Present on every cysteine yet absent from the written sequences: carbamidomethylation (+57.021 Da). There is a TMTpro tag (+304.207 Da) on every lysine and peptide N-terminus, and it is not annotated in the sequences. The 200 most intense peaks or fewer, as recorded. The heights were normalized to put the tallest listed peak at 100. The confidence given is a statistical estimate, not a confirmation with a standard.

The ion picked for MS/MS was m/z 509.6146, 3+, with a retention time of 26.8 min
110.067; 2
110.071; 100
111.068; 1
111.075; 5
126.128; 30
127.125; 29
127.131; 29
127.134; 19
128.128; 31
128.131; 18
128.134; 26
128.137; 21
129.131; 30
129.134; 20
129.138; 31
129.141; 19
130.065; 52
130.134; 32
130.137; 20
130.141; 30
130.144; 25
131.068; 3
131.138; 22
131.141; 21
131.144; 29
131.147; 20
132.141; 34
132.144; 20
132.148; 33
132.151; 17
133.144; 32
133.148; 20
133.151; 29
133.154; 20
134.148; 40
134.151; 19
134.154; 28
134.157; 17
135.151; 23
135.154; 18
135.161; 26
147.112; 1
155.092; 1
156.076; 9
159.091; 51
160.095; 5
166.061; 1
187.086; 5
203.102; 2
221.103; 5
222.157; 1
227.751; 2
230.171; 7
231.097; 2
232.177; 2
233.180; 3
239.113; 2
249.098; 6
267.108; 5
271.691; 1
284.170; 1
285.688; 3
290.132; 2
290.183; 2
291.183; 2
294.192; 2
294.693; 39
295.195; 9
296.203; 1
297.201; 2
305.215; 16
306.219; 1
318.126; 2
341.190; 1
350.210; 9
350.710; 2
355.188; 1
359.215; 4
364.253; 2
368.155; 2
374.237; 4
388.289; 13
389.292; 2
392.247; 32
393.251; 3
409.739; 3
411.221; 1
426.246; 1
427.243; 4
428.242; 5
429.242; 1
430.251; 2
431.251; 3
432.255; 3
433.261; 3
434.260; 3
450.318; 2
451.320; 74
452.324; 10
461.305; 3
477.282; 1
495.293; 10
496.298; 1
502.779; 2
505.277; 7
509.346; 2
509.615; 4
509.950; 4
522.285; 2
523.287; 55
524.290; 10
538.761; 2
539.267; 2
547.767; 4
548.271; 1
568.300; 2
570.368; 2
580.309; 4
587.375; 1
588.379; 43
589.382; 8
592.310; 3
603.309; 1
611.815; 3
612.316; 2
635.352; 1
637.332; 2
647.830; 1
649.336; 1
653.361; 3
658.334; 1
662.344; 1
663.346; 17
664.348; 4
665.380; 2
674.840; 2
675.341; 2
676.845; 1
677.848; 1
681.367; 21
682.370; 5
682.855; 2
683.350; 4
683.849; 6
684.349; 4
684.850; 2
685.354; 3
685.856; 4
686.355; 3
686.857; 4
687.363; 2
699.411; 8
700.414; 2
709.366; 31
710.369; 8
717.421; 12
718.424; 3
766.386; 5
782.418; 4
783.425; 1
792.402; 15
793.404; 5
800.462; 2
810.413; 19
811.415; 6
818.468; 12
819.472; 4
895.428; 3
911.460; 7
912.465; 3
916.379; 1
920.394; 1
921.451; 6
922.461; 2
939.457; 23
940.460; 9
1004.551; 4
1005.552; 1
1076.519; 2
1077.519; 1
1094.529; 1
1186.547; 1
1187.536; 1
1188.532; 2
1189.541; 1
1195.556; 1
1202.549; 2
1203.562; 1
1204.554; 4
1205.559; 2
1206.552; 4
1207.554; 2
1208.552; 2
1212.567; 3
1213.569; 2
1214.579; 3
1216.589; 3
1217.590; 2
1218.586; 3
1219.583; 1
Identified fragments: 451.32 y1+ | 588.38 y2+ | 294.69 y2++ | 717.42 y3+ | 359.22 y3++ | 818.47 y4+ | 409.74 y4++ | 1004.55 y5+ | 502.78 y5++ | 568.30 y6++ | 392.25 b1+ | 523.29 b2+ | 709.37 b3+ | 810.41 b4+ | 939.46 b5+ | 1076.52 b6+ | 538.76 b6++ | 570.37 y2-H2O+ | 699.41 y3-H2O+ | 350.21 y3-H2O++ | 800.46 y4-H2O+ | 505.28 b2-H2O+ | 792.40 b4-H2O+ | 921.45 b5-H2O+ | 364.25 a1+ | 495.29 a2+ | 681.37 a3+ | 782.42 a4+ | 911.46 a5+ | 509.62 precursor+++ | 203.10 internal TE-CO | 231.10 internal TE | 239.11 internal EH-CO | 249.10 internal EH-H2O | 267.11 internal EH | 290.13 internal MW-CO | 318.13 internal MW | 368.16 internal TEH | 110.07 immonium H | 159.09 immonium W | 305.22 intact tag | 126.13 tag reporter | 127.13 tag reporter | 127.13 tag reporter | 127.13 tag reporter | 128.13 tag reporter | 128.13 tag reporter | 128.13 tag reporter | 128.14 tag reporter | 129.13 tag reporter | 129.13 tag reporter | 129.14 tag reporter | 129.14 tag reporter | 130.13 tag reporter | 130.14 tag reporter | 130.14 tag reporter | 130.14 tag reporter | 131.14 tag reporter | 131.14 tag reporter | 131.14 tag reporter | 131.15 tag reporter | 132.14 tag reporter | 132.14 tag reporter | 132.15 tag reporter | 132.15 tag reporter | 133.14 tag reporter | 133.15 tag reporter | 133.15 tag reporter | 133.15 tag reporter | 134.15 tag reporter | 134.15 tag reporter | 134.15 tag reporter | 134.16 tag reporter | 135.15 tag reporter | 135.15 tag reporter | 135.16 tag reporter | 111.08 immonium H isotope | 160.10 immonium W isotope | 295.20 y2++ isotope | 306.22 intact tag isotope | 350.71 y3-H2O++ isotope | 393.25 b1+ isotope | 452.32 y1+ isotope | 496.30 a2+ isotope | 509.95 precursor+++ isotope | 524.29 b2+ isotope | 539.27 b6++ isotope | 589.38 y2+ isotope | 682.37 a3+ isotope | 700.41 y3-H2O+ isotope | 710.37 b3+ isotope | 718.42 y3+ isotope | 783.43 a4+ isotope | 793.40 b4-H2O+ isotope | 811.42 b4+ isotope | 819.47 y4+ isotope | 912.47 a5+ isotope | 922.46 b5-H2O+ isotope | 940.46 b5+ isotope | 1005.55 y5+ isotope | 1077.52 b6+ isotope
Possible peptides:
#1 SMWTEHK, 0.99
Elemental formula: C56[13C]14H109N13[15N]4O18S
Theoretical neutral mass: 1525.8208 Da
Precursor mass error: +0.7 ppm
Explained intensity: 84%
Source protein: Pre-mRNA-processing factor 40 homolog A (PRPF40A, O75400)
Observed mass: 1525.822 Da
Residues whose order the peaks leave open: none

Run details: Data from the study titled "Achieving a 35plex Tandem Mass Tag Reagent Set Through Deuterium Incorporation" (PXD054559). The sample derives from Homo sapiens. The sample: material: cells. Proteolytic enzyme: trypsin. Precursors were fragmented using HCD.